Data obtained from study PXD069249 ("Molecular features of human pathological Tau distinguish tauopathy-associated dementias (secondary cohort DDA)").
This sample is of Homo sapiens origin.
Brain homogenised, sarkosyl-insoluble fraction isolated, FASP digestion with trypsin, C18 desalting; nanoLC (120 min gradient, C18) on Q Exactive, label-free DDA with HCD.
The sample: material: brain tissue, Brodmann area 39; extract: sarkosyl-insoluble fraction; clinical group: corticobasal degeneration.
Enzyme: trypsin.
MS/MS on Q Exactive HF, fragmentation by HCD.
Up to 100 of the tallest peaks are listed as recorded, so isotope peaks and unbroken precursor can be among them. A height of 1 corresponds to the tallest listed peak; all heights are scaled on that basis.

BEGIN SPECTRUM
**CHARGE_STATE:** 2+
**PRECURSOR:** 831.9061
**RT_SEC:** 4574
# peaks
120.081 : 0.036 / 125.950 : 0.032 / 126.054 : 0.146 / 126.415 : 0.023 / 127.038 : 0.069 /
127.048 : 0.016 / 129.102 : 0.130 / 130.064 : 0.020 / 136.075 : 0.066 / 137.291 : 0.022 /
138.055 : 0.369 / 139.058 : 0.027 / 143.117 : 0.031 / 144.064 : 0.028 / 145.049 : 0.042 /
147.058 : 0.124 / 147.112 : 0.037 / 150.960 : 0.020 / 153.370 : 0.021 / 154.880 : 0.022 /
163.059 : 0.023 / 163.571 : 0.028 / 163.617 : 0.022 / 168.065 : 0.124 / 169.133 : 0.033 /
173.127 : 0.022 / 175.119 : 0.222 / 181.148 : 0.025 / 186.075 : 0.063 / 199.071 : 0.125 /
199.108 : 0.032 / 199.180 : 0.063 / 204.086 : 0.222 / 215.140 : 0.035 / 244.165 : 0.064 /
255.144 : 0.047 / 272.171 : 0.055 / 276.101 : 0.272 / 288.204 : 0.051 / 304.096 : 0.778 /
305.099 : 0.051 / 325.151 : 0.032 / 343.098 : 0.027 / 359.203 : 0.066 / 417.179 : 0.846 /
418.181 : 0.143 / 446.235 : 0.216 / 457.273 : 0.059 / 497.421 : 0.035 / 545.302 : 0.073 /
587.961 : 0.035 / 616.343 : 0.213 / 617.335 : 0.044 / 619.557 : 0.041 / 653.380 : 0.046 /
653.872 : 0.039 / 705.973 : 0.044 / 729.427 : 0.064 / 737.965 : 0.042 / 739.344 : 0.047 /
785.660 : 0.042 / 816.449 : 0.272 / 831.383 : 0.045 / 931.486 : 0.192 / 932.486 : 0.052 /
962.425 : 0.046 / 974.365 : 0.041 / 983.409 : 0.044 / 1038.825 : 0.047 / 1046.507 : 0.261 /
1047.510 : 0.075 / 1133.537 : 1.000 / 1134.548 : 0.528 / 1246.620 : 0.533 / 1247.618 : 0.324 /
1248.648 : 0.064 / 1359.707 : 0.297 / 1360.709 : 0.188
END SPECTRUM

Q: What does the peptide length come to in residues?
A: 15 residues.

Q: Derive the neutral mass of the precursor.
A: With 1.00728 as the proton mass, (m/z − 1.00728) × 2 = 1661.798 Da.

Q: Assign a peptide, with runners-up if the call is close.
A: C[+71.0371]ELLSDDSLAVSSPR (confidence 99%)

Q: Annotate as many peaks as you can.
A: 147.058 -> a_1+, 175.119 -> y_1+, 255.144 -> y_2-NH3+, 272.171 -> y_2+, 276.101 -> a_2+, 304.096 -> b_2+, 305.099 -> b_2+ M+1, 359.203 -> y_3+, 417.179 -> b_3+, 418.181 -> b_3+ M+1, 446.235 -> y_4+, 545.302 -> y_5+, 616.343 -> y_6+, 729.427 -> y_7+, 816.449 -> y_8+, 931.486 -> y_9+, 932.486 -> y_9+ M+1, 1046.507 -> y_10+, 1047.510 -> y_10+ M+1, 1133.537 -> y_11+, 1134.548 -> y_11+ M+1, 1246.620 -> y_12+, 1247.618 -> y_12+ M+1, 1359.707 -> y_13+, 1360.709 -> y_13+ M+1

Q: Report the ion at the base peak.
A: m/z 1133.537 corresponds to y_11+, i.e. the last 11 residues (SDDSLAVSSPR), charge 1+.

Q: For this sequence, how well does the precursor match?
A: Since the calculated m/z is 831.9038, the error works out to +2.8 ppm.